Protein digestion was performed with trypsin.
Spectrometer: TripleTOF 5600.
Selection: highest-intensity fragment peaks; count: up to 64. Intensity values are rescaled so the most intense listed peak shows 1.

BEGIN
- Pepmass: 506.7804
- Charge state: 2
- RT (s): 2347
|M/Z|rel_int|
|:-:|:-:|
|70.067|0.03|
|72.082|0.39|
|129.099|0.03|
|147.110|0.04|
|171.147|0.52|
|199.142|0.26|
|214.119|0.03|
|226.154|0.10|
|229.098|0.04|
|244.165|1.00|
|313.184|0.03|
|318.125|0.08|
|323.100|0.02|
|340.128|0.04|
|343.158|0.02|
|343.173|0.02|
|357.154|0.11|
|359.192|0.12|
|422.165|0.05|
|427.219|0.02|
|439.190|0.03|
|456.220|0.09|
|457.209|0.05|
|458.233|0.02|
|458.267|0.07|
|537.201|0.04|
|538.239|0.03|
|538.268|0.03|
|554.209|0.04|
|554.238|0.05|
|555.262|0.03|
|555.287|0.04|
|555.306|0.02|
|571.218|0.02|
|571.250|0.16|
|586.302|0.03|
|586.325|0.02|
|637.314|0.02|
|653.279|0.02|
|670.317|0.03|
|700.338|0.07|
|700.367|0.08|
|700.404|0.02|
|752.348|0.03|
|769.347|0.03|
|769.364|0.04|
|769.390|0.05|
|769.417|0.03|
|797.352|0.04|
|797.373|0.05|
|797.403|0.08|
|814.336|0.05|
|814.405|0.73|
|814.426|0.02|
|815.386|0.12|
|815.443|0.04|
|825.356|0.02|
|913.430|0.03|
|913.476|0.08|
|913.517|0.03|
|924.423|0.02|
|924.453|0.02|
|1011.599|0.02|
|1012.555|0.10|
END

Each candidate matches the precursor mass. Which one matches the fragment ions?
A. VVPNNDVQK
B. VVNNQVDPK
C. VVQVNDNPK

Candidate B.

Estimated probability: 0.99
Labelled peaks: y1 147.110, y2 244.165, y3 359.192, y4 458.267, y5 586.325, y6 700.367, y7 814.405, y8 913.476, b2 199.142, b3 313.184, b4 427.219, b5 555.287, b7 769.390, y1-H2O 129.099, y2-H2O 226.154, y7-NH3 797.373, b5-NH3 538.268, b6-NH3 637.314, b7-NH3 752.348, a2 171.147, precursor 1012.555, internal-VN 214.119, internal-NN 229.098, internal-QVD 343.158, internal-NNQ 357.154, internal-VNNQ 456.220, internal-NQVD 457.209, imm. P 70.067, imm. V 72.082